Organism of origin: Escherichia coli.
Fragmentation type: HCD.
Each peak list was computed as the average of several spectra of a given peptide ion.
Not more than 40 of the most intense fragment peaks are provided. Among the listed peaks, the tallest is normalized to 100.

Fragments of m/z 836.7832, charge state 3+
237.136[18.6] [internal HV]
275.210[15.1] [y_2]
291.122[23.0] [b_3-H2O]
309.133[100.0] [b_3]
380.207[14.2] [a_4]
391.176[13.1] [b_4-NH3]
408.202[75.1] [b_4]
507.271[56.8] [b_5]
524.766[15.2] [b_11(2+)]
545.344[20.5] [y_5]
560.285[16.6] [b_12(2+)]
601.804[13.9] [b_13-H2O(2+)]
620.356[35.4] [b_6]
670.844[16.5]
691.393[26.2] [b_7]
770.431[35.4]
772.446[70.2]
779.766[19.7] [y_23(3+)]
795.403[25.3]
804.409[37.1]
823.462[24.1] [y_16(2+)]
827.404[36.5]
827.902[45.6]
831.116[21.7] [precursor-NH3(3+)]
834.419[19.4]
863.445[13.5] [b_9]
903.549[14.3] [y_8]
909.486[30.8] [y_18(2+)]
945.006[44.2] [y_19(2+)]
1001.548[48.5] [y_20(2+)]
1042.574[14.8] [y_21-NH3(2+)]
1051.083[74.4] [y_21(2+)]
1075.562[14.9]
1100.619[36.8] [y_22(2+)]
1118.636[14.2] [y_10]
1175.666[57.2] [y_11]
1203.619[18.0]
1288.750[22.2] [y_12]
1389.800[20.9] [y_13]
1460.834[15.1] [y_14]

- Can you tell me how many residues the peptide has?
  Its length is 25 residues.

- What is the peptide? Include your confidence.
  NGHVVIAGDGQATLGNTVMKGNVKK, probability 0.99